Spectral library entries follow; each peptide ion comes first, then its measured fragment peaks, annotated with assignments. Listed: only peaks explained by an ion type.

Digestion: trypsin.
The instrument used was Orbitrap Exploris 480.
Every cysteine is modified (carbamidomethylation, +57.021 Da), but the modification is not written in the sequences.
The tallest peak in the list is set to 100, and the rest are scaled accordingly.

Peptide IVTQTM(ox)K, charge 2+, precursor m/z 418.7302
101.071	2	imm. Q
129.102	10	y_1-H2O
130.086	3	y_1-NH3
147.113	5	y_1
185.165	100	a_2
202.119	2	int. TQ-CO
212.103	2	int. TQ-H2O
213.159	20	b_2
230.113	13	int. TQ
230.149	4	y_2-CH4SO
249.090	5	int. TM(ox)
276.138	2	y_2-H2O
294.148	13	y_2
312.655	2	y_5^2
313.151	4	int. TQT-H2O
331.159	5	int. TQT
331.198	12	y_3-CH4SO
353.184	5	y_6-H2O^2
377.187	3	y_3-H2O
395.196	25	y_3
409.725	2	p-H2O^2
459.254	3	y_4-CH4SO
505.243	3	y_4-H2O
506.229	5	y_4-NH3
523.256	4	y_4
560.303	60	y_5-CH4SO
606.291	6	y_5-H2O
624.302	53	y_5
659.371	19	y_6-CH4SO
705.358	6	y_6-H2O
723.369	18	y_6
Match probability: 0.99

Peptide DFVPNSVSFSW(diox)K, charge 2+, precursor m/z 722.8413
120.081	25	imm. F
129.102	16	y_1-H2O
130.087	4	y_1-NH3
147.113	8	y_1
159.091	11	imm. W
184.108	5	int. PN-CO
212.103	21	int. PN
235.107	100	a_2
263.102	91	b_2
281.124	7	int. PNS-H2O
299.135	13	int. PNS
348.157	3	y_2-NH3
362.174	4	b_3
365.181	5	y_2
398.203	3	int. VPNS
452.212	15	y_3
485.234	3	int. PNSVS
533.249	5	y_9-H2O^2
533.748	6	y_9-NH3^2
542.259	23	y_9^2
599.282	12	y_4
632.299	3	int. PNSVSF
686.314	45	y_5
785.383	12	y_6
872.413	29	y_7
969.440	5	y_8-NH3
986.456	25	y_8
1065.504	7	y_9-H2O
1066.487	6	y_9-NH3
1083.510	86	y_9
Match probability: 0.90

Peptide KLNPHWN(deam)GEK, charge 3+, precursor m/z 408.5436
102.055	11	imm. E
110.071	62	imm. H
129.102	100	y_1-H2O
130.086	44	y_1-NH3
147.113	47	y_1
159.091	37	imm. W
333.177	22	y_3
339.202	11	b_3-NH3
386.174	20	y_6^2
434.700	25	y_7^2
448.202	26	y_4
573.307	6	b_5-NH3
590.335	11	b_5
616.274	6	y_5-H2O
634.283	29	y_5
722.284	6	int. PHWN(deam)GE
868.393	13	y_7
Match probability: 0.99

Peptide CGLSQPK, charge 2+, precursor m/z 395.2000
101.071	6	imm. Q
129.102	25	y_1-H2O
130.086	10	y_1-NH3
133.043	51	a_1
143.118	7	int. GL-CO
147.113	33	y_1
171.113	5	int. GL
190.064	13	a_2
216.098	7	int. SQ
218.059	35	b_2
226.155	15	y_2-H2O
244.165	100	y_2
286.673	3	y_5^2
303.149	4	a_3
331.143	14	b_3
354.215	6	y_3-H2O
355.200	10	y_3-NH3
386.194	14	p-H2O^2
400.165	4	b_4-H2O
442.232	3	y_4-NH3
459.256	46	y_4
572.339	28	y_5
629.360	50	y_6
Match probability: 0.98